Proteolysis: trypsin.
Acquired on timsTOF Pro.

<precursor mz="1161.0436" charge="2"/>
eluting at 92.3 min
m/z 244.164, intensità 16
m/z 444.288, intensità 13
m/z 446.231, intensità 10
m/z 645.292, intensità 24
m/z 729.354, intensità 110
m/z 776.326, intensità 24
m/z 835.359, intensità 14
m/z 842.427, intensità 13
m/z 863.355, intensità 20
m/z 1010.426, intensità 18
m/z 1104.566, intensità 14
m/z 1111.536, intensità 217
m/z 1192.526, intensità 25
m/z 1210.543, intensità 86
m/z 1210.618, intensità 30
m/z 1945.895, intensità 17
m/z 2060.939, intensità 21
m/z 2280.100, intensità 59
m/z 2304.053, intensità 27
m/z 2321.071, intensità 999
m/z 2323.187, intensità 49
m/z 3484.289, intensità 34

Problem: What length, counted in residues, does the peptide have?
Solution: Peptide length = 21 residues.

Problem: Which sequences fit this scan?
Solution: LFDGPDMSFTVPGDIPWSDPK
Conf.: secure

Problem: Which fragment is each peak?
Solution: p at 2321.071, y10 at 1111.536, y6 at 729.354, b11 at 1210.543, y11 at 1210.618, b11-H2O at 1192.526, b6 at 645.292, b7 at 776.326, y19 at 2060.939, b8 at 863.355, b9 at 1010.426, y18 at 1945.895, y2 at 244.164, a8 at 835.359, y7 at 842.427, y4 at 446.231

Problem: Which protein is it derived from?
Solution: Clusterin (LOC113071173, A0A6P6MWA2, Carassius auratus), residues 415 to 435; it is shared, with other genes numbering 10.

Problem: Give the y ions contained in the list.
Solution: y2, y4, y6, y7, y10, y11, y18 and y19.

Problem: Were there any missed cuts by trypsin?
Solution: Zero missed sites.